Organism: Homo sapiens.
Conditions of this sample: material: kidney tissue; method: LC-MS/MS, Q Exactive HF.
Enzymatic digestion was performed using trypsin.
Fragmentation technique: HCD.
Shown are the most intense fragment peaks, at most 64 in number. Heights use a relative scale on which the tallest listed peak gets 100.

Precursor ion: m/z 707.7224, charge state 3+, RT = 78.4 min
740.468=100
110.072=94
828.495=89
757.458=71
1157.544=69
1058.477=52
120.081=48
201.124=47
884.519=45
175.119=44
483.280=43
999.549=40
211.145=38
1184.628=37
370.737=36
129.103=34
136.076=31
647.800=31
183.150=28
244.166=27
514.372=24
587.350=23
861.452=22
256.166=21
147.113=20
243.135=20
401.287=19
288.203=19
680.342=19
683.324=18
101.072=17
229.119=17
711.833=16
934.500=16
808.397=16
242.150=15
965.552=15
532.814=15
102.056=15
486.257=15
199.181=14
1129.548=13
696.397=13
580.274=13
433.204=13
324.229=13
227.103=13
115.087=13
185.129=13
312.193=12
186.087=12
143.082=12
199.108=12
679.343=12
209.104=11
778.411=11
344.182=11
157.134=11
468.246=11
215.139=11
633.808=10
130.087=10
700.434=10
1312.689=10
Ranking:
1. AALETPIIQGQDGSPELLIR, confident, 99%
Elemental formula: C93H157N25O31
Calculated mass: 2120.1477 Da
Explained intensity: 32%
Species: Homo sapiens
Observed mass: 2120.145 Da
Residues whose order the peaks leave open: E4-T5, P6-I7, G10-Q11, G13-S14, P15-E16
Fragment matches: y1 175.119; y2 288.203; y3 401.287; y4 514.372; y6 740.468; y6 2+ 370.737; y8 884.519; y9 999.549; y11 1184.628; y12 1312.689; b2 143.082; b3 256.166; b5 486.257; b7 696.397; b5-H2O 468.246; a2 115.087; TPI internal 312.193; PII internal 324.229; LET internal 344.182; imm(Q) 101.072; imm(E) 102.056